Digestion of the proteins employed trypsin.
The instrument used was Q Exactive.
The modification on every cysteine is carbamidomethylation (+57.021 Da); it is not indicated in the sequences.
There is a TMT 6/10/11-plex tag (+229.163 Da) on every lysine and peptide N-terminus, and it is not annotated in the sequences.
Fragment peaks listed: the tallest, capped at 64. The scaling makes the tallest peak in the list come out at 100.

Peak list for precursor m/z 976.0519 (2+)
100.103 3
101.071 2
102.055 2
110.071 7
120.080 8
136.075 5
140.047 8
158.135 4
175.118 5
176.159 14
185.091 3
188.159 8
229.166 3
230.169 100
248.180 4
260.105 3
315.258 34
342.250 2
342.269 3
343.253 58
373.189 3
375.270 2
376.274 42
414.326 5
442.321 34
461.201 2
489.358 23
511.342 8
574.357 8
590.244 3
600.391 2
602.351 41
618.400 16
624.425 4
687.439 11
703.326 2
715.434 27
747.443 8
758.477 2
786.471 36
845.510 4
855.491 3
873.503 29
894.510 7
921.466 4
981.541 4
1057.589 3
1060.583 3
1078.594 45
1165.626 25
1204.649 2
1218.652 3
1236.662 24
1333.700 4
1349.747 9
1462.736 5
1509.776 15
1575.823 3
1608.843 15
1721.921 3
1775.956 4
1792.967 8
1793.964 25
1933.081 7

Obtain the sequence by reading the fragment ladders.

The neutral mass is 1950.089 Da for the 2+ precursor at m/z 976.0519.

y ions read from the C-terminal end; the starting point is water plus a proton (19.018):
y1 376.274: +357.256 = K(+229.16)
y2 489.358: +113.084 = L/I
y3 618.400: +129.042 = E
y4 747.443: +129.043 = E
y5 894.510: +147.067 = F
y6 981.541: +87.031 = S
y7 1078.594: +97.053 = P
y8 1165.626: +87.032 = S
y9 1236.662: +71.036 = A
y10 1349.747: +113.085 = L/I
y11 1509.776: +160.029 = C(+57.02)
y12 1608.843: +99.067 = V
From the end of the y ladder to the whole peptide (MH+): 342.25 = L/I with the terminal +229.16

b fragments, read from the N-terminus, starting with one proton (1.007):
b1 343.253: +342.246 = L/I with the terminal +229.16
b2 442.321: +99.068 = V
b3 602.351: +160.030 = C(+57.02)
b4 715.434: +113.083 = L/I
b5 786.471: +71.037 = A
b6 873.503: +87.032 = S
b8 1057.589: +184.086 = perhaps P + S (order unknown)
b9 1204.649: +147.060 = F
b10 1333.700: +129.051 = E
b11 1462.736: +129.036 = E
b12 1575.823: +113.087 = L/I
Last b ion to whole peptide (MH+, less water): 357.26 = K(+229.16)

Answer: the peptide is IVCIASPSFEELK, with calculated mass 1950.090 Da. These steps cannot tell L from I.

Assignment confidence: almost certain
Fragment annotation:
102.055	imm E
120.080	imm F
185.091	internal-SP
230.169	tag ion
260.105	internal-VC
315.258	a1
343.253	b1
373.189	internal-VCI
376.274	y1
414.326	a2
442.321	b2
461.201	internal-PSFE
489.358	y2
574.357	a3
590.244	internal-PSFEE
600.391	y3-H2O
602.351	b3
618.400	y3
687.439	a4
703.326	internal-PSFEEL
715.434	b4
747.443	y4
758.477	a5
786.471	b5
845.510	a6
855.491	b6-H2O
873.503	b6
894.510	y5
981.541	y6
1057.589	b8
1060.583	y7-H2O
1078.594	y7
1165.626	y8
1204.649	b9
1218.652	y9-H2O
1236.662	y9
1333.700	b10
1349.747	y10
1462.736	b11
1509.776	y11
1575.823	b12
1608.843	y12